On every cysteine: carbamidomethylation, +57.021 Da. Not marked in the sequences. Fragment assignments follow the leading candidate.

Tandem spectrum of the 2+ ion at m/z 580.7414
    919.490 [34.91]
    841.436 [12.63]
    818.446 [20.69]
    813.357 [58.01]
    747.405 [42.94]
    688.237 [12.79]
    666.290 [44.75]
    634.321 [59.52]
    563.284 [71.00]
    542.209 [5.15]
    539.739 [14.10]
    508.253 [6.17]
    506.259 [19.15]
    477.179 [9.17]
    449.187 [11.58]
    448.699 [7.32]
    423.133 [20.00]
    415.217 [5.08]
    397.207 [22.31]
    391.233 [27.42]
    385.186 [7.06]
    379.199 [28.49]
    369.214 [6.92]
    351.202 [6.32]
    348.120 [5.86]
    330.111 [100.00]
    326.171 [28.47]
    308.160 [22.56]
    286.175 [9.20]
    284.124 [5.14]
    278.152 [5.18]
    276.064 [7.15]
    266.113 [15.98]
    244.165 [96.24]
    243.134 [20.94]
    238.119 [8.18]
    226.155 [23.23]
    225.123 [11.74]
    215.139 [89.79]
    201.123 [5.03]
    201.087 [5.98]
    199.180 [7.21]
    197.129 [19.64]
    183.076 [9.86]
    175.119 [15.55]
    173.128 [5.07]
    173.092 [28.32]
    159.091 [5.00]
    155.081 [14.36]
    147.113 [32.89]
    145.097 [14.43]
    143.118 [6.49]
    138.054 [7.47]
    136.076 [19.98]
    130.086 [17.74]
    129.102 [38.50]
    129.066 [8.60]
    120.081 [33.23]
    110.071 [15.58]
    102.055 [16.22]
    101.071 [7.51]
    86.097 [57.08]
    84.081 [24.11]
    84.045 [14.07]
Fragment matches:
y1: 147.113
y2: 244.165
y3: 391.233
y4: 506.259
y5: 666.290
y6: 813.357
b2: 201.087
b3: 348.120
y1-H2O: 129.102
y1-NH3: 130.086
y2-H2O: 226.155
b2-H2O: 183.076
b3-CH4SO: 284.124
b3-H2O: 330.111
b4-H2O: 477.179
a1: 102.055
a2: 173.092
FCD internal: 423.133
imm. E-H2O: 84.045
imm. K-NH3: 84.081
imm. F: 120.081
Proposed sequence: EAM[Oxidation]FCDFPK, secure, 99%
Modified residues: oxidation on M3
Calculated mass: 1159.4678 Da
Matched intensity: 44%
Cleavages seen: 7 of 8
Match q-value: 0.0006
Source protein: Complement factor H-related protein 2 (CFHR2, P36980)
Protein positions: 19-27
Cleavage: one end was not made by the enzyme

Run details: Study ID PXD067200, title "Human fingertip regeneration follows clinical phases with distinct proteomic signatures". Derived from Homo sapiens. Experimental condition: material: wound fluid; clinical group: fingertip amputation wound; treatment: silicone finger cap. The proteins underwent trypsin digestion. Mass spectrometer: Q Exactive HF.